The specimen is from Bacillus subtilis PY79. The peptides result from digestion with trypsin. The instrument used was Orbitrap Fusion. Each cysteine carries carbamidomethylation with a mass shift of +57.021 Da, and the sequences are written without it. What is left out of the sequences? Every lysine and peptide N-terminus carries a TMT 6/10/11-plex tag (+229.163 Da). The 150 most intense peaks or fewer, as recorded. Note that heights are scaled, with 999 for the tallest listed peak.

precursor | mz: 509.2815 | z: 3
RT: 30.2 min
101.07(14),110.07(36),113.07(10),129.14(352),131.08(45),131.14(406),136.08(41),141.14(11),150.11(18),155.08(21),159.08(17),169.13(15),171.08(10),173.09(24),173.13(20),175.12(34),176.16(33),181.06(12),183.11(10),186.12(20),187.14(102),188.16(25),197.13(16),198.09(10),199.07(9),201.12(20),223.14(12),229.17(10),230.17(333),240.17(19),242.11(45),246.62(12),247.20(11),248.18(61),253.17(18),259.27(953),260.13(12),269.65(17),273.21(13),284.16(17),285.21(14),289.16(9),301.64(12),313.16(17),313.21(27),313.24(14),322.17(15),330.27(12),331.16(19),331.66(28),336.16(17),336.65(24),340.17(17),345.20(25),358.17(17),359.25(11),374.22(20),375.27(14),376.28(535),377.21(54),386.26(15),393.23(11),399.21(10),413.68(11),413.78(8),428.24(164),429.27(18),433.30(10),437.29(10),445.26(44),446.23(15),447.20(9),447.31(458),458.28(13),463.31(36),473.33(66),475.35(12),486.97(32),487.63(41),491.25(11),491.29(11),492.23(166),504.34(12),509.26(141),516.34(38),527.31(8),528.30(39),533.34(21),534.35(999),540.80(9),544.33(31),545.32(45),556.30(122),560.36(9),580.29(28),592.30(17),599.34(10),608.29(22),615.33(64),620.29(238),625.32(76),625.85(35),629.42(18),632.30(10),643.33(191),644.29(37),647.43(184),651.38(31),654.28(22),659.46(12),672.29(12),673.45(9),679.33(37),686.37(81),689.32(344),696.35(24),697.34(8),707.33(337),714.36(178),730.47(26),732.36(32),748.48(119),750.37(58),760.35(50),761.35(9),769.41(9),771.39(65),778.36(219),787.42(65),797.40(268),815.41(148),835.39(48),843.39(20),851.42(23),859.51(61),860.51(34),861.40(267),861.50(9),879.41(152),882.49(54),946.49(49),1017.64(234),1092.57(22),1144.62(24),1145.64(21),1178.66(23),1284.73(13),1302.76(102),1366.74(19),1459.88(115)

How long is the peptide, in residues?
The peptide is 10 residues long.

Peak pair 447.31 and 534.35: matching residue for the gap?
A gap of 87.04 fits serine (S), residue mass 87.03.

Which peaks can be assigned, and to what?
Q immonium 101.07, reporter ion 129.14, int(SA-CO) 131.08, reporter ion 131.14, int(AT-H2O) 155.08, int(SA) 159.08, int(AT) 173.09, int(LS-CO) 173.13, int(LS-H2O) 183.11, int(LS) 201.12, intact tag 230.17, int(SAT-H2O) 242.11, int(SAT) 260.13, y1-NH3 359.25, y1 376.28, b1 377.21, b2-CH4SO 428.24, y7-NH3²⁺ 445.26, y2 447.31, b2 492.23, y3-H2O 516.34, y3 534.35, b3-CH4SO 556.30, a3 592.30, b3 620.29, y4-H2O 629.42, b4-CH4SO 643.33, y4 647.43, a4 679.33, b4-H2O 689.32, b4 707.33, b5-CH4SO 714.36, y5-H2O 730.47, y5 748.48, a5 750.37, b5-H2O 760.35, b5 778.36, b6-CH4SO 815.41, a6 851.42, b6-H2O 861.40, b6 879.41

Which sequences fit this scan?
M(ox)DQSATLSAK, probability 99%

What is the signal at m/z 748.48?
The identity of the m/z 748.48 peak is y5: the last 5 residues (TLSAK), charge 1+.